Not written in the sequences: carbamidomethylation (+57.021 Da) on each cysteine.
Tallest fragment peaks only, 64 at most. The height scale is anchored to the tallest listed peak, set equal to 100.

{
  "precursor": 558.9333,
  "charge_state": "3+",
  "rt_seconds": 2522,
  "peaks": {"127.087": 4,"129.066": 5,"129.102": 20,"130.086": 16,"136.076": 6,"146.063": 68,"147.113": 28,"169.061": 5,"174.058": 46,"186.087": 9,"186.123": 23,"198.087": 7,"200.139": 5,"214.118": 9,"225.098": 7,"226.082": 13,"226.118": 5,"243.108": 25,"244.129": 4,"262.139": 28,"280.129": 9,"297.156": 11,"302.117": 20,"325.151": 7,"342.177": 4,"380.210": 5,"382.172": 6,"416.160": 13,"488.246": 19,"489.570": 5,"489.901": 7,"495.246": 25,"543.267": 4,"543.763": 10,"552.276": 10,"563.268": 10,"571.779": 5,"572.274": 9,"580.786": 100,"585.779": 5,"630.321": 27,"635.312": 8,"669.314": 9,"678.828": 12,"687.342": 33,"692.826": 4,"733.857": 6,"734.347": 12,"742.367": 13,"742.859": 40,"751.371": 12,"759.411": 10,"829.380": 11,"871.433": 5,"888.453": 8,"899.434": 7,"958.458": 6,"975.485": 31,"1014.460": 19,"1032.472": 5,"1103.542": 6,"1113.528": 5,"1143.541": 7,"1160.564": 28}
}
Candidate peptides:
- [+42.0106]-MQNVGQSENRNIDK [confident, 99%]
Theoretical neutral mass: 1673.7791 Da; Precursor error: -0.6 ppm; Intensity explained: 76%; Bonds covered: 10 of 13; Organism: Trichoplusia ni; Order taken from the database: N9-I12
Assigned peaks:
mz,ion
129.102,y1-H2O
130.086,y1-NH3
146.063,a1
147.113,y1
174.058,b1
186.087,int. GQ
186.123,int. NV-CO
214.118,int. NV
243.108,int. QN
244.129,y2-H2O
262.139,y2
302.117,b2
342.177,int. QNV
380.210,y6²⁺
416.160,b3
488.246,y8²⁺
543.267,y9-H2O²⁺
543.763,y9-NH3²⁺
552.276,y9²⁺
571.779,y10-H2O²⁺
572.274,y10-NH3²⁺
580.786,y10²⁺
630.321,y11²⁺
678.828,y12-NH3²⁺
687.342,y12²⁺
742.367,y13-H2O²⁺
742.859,y13-NH3²⁺
751.371,y13²⁺
759.411,y6
871.433,y7-NH3
888.453,y7
958.458,y8-NH3
975.485,y8
1103.542,y9
1143.541,y10-NH3
1160.564,y10

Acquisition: Organism of origin: Trichoplusia ni. Sample details: strain: High Five cells; material: purified recombinant human UBR4/KCMF1/CALM1 complex with copurified insect proteins; extract: HisTrap affinity and size-exclusion purification. Proteins were digested with trypsin. The instrument was Orbitrap Exploris 480, and the fragmentation method was HCD.